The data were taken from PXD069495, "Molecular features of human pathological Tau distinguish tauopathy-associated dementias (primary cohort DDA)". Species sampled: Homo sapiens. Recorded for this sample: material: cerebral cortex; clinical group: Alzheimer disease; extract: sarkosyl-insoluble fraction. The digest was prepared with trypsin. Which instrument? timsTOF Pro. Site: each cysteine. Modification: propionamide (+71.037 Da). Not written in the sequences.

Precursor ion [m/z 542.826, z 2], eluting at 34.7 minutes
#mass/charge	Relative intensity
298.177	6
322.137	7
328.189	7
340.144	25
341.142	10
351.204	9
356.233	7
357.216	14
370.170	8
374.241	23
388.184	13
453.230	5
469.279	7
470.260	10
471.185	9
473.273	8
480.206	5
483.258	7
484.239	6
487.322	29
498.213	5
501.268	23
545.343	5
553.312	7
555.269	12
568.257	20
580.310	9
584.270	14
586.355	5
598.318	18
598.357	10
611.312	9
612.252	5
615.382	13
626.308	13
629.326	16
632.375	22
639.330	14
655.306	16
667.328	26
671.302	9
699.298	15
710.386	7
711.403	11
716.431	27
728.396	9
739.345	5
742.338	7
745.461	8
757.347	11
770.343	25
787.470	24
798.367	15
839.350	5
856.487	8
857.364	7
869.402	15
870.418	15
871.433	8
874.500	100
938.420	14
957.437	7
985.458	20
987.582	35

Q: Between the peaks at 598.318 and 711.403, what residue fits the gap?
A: Here the gap is 113.085, a match for leucine or isoleucine (L/I) with its residue mass of 113.084.

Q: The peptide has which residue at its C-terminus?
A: Lysine, symbol K.

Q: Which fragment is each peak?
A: y3 +QVK = 374.241, y4 +I = 487.322, y5 +Q = 615.382, y6 +T = 716.431, y7 +A = 787.470, y8 +S = 874.500, y9 +L = 987.582, b3 +PLS = 298.177, b5 +AT = 470.260, b6 +Q = 598.318, b7 +I = 711.403, y3-NH3 = 357.216, y5-NH3 = 598.357, y8-H2O = 856.487, b4-H2O = 351.204, b6-H2O = 580.310, internal-SATQ = 388.184, internal-QIQV = 469.279

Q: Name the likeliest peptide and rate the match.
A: PLSATQIQVK
Confidence: firm

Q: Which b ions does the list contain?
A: b3, b5, b6 and b7.

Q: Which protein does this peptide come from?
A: Spectrin alpha chain, non-erythrocytic 1 (SPTAN1, Q13813), residues 326 to 335.

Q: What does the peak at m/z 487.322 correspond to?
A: Peak at m/z 487.322, assigned y4: the last 4 residues (IQVK), charge 1+.

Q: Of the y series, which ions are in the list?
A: y3, y4, y5, y6, y7, y8 and y9.